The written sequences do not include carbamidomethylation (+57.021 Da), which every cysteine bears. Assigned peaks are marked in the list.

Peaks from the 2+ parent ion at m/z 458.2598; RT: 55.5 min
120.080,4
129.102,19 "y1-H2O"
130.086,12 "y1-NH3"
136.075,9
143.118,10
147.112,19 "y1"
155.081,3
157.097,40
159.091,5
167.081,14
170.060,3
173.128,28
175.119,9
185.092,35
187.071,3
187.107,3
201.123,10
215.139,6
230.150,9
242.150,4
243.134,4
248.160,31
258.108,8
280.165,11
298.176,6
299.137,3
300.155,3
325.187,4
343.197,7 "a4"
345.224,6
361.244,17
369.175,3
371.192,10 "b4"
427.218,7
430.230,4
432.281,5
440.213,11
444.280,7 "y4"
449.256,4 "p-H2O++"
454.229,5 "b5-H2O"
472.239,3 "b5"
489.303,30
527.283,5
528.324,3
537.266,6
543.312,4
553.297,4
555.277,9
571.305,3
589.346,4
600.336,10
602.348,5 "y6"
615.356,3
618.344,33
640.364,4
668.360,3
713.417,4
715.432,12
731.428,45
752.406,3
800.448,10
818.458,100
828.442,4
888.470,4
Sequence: ALEGTLPSK (prob. 0.70)

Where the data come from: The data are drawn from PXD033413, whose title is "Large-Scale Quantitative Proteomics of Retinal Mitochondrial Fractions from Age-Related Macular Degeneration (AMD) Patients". The sample analysed here came from Homo sapiens. Sample conditions: material: retinal pigment epithelium, organelle-enriched fraction; clinical group: early AMD (Minnesota Grading System stage 2). Digestion of the proteins employed trypsin. Which instrument? Orbitrap Fusion Lumos.